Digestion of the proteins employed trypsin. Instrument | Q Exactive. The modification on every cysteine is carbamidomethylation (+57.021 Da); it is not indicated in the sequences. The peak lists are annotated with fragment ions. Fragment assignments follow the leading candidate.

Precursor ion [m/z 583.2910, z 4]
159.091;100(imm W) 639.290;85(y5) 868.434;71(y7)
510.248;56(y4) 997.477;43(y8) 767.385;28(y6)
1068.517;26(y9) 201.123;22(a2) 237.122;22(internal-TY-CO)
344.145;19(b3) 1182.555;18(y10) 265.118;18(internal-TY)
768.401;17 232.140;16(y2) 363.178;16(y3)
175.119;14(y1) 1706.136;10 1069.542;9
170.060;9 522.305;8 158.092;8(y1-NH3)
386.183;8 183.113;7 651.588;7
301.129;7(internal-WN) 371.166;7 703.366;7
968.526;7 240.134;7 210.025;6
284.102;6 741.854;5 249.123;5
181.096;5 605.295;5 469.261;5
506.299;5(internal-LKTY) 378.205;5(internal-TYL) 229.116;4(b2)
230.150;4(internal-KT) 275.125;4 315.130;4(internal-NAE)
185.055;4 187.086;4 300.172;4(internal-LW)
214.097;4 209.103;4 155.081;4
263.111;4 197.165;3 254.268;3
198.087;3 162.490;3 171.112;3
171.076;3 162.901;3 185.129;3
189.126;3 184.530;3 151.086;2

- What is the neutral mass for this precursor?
  Applying (m/z − 1.00728) × 4 yields 2329.135 Da.

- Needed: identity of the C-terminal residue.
  Residue: arginine (R).

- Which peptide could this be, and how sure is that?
  IDDLKTYLWNAETKEFMGR
Match probability: 99%
Next best: none close